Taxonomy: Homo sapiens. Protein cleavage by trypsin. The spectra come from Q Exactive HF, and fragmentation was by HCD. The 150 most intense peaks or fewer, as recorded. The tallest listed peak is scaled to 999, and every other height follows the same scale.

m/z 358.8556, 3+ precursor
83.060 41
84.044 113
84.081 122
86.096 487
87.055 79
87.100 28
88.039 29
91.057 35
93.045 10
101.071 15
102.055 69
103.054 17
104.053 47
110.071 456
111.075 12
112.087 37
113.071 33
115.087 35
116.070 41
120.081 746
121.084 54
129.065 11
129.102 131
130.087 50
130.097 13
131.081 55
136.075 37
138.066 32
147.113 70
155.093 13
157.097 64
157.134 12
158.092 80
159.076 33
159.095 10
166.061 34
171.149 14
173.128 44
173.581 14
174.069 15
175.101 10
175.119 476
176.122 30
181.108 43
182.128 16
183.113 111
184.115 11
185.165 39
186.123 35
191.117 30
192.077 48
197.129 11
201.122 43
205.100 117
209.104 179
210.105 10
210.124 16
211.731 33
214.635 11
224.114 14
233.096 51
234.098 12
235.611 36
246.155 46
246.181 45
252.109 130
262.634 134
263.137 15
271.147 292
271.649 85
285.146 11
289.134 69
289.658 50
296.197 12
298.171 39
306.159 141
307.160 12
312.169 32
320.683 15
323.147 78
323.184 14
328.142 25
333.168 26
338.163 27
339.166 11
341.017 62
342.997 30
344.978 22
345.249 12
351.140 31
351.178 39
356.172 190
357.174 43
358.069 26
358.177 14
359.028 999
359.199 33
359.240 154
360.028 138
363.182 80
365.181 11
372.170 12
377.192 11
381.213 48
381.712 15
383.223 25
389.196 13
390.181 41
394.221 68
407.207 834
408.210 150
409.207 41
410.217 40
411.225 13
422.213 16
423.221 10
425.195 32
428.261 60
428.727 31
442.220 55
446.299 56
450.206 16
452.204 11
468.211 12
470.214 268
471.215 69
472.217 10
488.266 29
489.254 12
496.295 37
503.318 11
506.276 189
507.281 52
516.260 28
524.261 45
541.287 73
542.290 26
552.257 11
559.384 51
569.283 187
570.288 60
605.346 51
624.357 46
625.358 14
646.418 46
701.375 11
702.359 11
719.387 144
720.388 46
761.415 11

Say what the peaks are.
175.12 (y(1)) | 306.16 (y(2)) | 407.21 (y(3)) | 506.28 (y(4)) | 605.35 (y(5)) | 719.39 (y(6)) | 428.73 (y(7)++) | 356.17 (b(3)) | 470.21 (b(4)) | 235.61 (b(4)++) | 569.28 (b(5)) | 285.15 (b(5)++) | 158.09 (y(1)-NH3) | 289.13 (y(2)-NH3) | 389.20 (y(3)-H2O) | 390.18 (y(3)-NH3) | 488.27 (y(4)-H2O) | 489.25 (y(4)-NH3) | 701.38 (y(6)-H2O) | 702.36 (y(6)-NH3) | 338.16 (b(3)-H2O) | 452.20 (b(4)-H2O) | 552.26 (b(5)-NH3) | 191.12 (a(2)) | 442.22 (a(4)) | 541.29 (a(5)) | 173.13 (int VT-CO) | 181.11 (int AH-CO) | 183.11 (int VT-H2O) | 201.12 (int VT) | 205.10 (int TM-CO) | 209.10 (int AH) | 224.11 (int HN-CO) | 233.10 (int TM) | 252.11 (int HN) | 323.15 (int AHN) | 351.18 (int HNV) | 422.21 (int AHNV) | 87.06 (immonium N) | 104.05 (immonium M) | 110.07 (immonium H) | 112.09 (immonium R-NH3) | 120.08 (immonium F) | 111.08 (immonium H iso1) | 121.08 (immonium F iso1) | 159.10 (y(1)-NH3 iso1) | 176.12 (y(1) iso1) | 184.12 (int VT-H2O iso1) | 210.11 (int AH iso1) | 234.10 (int TM iso1) | 307.16 (y(2) iso1) | 339.17 (b(3)-H2O iso1) | 357.17 (b(3) iso1) | 358.18 (b(3) iso2) | 408.21 (y(3) iso1) | 471.22 (b(4) iso1) | 472.22 (b(4) iso2) | 507.28 (y(4) iso1) | 542.29 (a(5) iso1) | 570.29 (b(5) iso1) | 720.39 (y(6) iso1)

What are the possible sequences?
FAHNVVTMR (secure)

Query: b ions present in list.
b3, b4 and b5.

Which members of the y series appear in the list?
y1, y2, y3, y4, y5, y6 and y7.